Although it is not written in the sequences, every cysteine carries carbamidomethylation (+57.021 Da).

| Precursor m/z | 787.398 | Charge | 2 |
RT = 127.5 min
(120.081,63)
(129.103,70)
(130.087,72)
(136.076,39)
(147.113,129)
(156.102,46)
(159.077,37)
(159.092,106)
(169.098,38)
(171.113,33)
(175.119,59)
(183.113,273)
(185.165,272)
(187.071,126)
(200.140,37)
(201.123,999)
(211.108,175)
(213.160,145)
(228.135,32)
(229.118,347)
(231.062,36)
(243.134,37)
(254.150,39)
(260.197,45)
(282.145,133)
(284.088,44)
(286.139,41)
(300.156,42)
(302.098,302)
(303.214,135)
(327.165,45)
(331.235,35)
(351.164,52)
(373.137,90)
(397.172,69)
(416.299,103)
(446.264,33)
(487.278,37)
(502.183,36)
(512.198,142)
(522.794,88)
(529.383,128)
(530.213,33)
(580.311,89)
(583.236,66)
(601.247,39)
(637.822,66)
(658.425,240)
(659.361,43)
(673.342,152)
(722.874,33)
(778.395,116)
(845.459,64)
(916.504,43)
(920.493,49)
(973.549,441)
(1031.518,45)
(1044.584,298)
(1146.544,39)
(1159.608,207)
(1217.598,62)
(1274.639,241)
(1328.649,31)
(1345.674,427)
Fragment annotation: y(1)-18 129.103; y(1)-17 130.087; y(1) 147.113; int AD-28 159.077; imm W 159.092; int VA 171.113; int AD 187.071; a(2) 201.123; b(2)-18 211.108; b(2) 229.118; int DD 231.062; int EL 243.134; b(3)-18 282.145; int VAD 286.139; b(3) 300.156; int ADD 302.098; y(2) 303.214; int ADDA 373.137; b(4)-18 397.172; y(3) 416.299; y(7)(2+) 487.278; b(5)-18 512.198; y(8)(2+) 522.794; y(4) 529.383; b(5) 530.213; y(9)(2+) 580.311; b(6)-18 583.236; b(6) 601.247; y(10)(2+) 637.822; y(5) 658.425; y(11)(2+) 673.342; y(12)(2+) 722.874; precursor-18(2+) 778.395; y(7) 973.549; y(8) 1044.584; y(9) 1159.608; y(10) 1274.639; y(11)-17 1328.649; y(11) 1345.674
Ranking:
1. EVADDAWEELLRK 0.99
Modified residues: none
Molecular formula: C69H108N18O24
Calculated monoisotopic mass: 1572.7784 Da
Intensity explained: 78%
Cleavages seen: 11 of 12
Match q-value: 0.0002
Species: Caenorhabditis elegans
Measured neutral mass: 1572.781 Da

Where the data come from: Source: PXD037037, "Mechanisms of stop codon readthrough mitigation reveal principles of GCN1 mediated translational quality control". Species listed for the study: Caenorhabditis elegans and Homo sapiens. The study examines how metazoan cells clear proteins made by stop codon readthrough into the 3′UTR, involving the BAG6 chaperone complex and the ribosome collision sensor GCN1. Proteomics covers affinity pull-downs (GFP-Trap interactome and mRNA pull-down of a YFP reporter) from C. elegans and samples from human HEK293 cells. enzyme=trypsin. For these measurements the instrument was Q Exactive HF and fragmentation was done by HCD.